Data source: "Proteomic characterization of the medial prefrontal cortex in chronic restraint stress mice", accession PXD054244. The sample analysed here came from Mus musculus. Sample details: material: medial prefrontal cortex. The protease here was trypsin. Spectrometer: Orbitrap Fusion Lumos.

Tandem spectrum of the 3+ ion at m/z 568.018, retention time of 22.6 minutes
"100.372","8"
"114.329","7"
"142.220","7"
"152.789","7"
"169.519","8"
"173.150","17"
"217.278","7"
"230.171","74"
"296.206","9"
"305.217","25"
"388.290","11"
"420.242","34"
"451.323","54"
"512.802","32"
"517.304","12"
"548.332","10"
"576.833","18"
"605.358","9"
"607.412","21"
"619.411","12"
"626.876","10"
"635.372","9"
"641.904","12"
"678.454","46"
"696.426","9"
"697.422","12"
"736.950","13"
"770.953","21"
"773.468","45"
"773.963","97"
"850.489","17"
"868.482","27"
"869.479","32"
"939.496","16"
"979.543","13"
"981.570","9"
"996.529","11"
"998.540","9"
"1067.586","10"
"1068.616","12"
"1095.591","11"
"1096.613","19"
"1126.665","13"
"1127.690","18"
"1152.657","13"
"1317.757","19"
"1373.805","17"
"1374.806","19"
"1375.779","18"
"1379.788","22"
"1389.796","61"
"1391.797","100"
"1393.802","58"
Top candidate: [+304.2071]-DK[+304.2071]GDAGVK[+304.2071]
Conf.: 99%
Modifications: a TMTpro tag on the N-terminus, a TMTpro tag on K2 and a TMTpro tag on K8 | Molecular formula: C56[13C]21H131N13[15N]6O22 | Intensity explained: 23% | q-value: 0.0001 | Taxon: Mus musculus | Precursor neutral mass: 1701.032 Da
Fragment ions: 451.323 = y1+ | 678.454 = y4+ | 420.242 = b1+ | 512.802 = b4++ | 305.217 = whole tag | 607.412 = y3+ | 576.833 = b6++ | 850.489 = y6+ | 1152.657 = b6+ | 641.904 = y7++ | 605.358 = int K[+304.2071]GD